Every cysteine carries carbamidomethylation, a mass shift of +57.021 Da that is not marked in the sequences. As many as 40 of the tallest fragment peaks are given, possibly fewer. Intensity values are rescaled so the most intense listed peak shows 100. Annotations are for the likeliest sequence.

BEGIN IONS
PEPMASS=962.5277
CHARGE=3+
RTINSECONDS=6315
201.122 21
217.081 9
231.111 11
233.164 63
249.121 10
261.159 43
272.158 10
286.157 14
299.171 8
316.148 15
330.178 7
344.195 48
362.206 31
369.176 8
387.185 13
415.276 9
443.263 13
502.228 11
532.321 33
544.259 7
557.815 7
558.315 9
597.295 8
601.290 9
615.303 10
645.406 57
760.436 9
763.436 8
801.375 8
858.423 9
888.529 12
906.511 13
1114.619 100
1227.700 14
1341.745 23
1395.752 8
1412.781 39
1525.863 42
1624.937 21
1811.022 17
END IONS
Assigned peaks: y5 (645.406); y7 (888.529); y9 (1114.619); y9++ (557.815); y10 (1227.700); y11 (1341.745); y12 (1412.781); y13 (1525.863); y13++ (763.436); y14 (1624.937); y15 (1811.022); b2 (261.159); b3 (362.206); y12-NH3 (1395.752); b3-H2O (344.195); b4-H2O (443.263); a2 (233.164); TV internal (201.122); SE internal (217.081); FT-H2O internal (231.111); FT internal (249.121); TVA internal (272.158); IAN internal (299.171); DLS internal (316.148); TVAD internal (387.185); SEVW internal (502.228); y9++ isotope (558.315)
Candidates:
* LFTVADLSEVWVIANIPEKDIPFIR (secure, 99%)
Bond coverage: 11 of 24
Protein match: Putative Heavy metal efflux system, membrane fusion protein (NITMOv2_2615, A0A0K2GDK0)
Location: 272-296
Species: Nitrospira moscoviensis
Measured neutral mass: 2884.561 Da
Order taken from the database: L1-F2, V4-V10, P17-E18, K19-D20, I21-R25

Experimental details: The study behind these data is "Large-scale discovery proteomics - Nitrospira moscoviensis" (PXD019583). organism=Nitrospira moscoviensis. Conditions of this sample: run type: fraction series; strain: M-1; genome: NZ_CP011801.1; material: cells; medium: NOB mineral salts medium with nitrite; setting: membrane bioreactor, steady state; extract: soluble protein fraction, high pH reversed-phase fractionated; fraction: high pH fraction 8. Proteins were digested with trypsin. Recorded on Q Exactive.